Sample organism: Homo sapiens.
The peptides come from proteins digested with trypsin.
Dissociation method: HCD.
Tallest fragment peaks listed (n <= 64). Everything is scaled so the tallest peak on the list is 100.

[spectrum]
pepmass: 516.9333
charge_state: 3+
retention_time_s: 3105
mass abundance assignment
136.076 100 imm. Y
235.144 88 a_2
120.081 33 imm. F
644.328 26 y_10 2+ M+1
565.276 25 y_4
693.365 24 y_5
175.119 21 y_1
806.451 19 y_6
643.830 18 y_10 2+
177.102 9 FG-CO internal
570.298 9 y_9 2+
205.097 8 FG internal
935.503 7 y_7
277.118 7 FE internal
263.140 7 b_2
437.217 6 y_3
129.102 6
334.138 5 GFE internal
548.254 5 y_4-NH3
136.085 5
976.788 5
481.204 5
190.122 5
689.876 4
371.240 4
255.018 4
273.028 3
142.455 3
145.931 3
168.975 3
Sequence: YVFGFELKQFDR
Probability: 99%
PTMs: none
Molecular formula: C75H105N17O19
Precursor neutral mass: 1547.778 Da
Residues whose order the peaks leave open: Y1-V2, G4-F5, F10-D11